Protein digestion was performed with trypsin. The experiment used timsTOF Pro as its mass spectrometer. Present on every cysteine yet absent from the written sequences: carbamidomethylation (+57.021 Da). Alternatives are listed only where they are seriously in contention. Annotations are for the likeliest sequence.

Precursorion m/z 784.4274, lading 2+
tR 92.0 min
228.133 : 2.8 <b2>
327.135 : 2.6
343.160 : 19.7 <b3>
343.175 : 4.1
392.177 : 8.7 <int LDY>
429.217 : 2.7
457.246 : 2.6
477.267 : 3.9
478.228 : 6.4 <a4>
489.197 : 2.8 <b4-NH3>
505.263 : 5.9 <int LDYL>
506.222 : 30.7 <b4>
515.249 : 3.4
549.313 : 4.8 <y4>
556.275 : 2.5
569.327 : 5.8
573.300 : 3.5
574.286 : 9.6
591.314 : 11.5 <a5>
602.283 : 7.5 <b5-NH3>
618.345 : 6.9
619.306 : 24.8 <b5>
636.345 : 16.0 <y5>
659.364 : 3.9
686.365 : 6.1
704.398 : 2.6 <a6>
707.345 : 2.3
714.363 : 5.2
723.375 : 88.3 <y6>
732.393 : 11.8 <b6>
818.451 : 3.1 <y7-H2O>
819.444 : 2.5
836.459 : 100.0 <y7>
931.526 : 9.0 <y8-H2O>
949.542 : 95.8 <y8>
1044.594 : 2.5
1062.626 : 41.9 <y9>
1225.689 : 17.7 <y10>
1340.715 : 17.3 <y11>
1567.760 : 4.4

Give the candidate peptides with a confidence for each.
1) NLDYLLLSSNLFR | 99%

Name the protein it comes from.
Insulin-like growth factor-binding protein complex acid labile subunit (LOC110538281, A0A8C7R9X2, Oncorhynchus mykiss), residues 452 to 464; number of other genes with the same peptide: 4.

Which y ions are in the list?
y4, y5, y6, y7, y8, y9, y10 and y11.

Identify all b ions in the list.
b2, b3, b4, b5 and b6.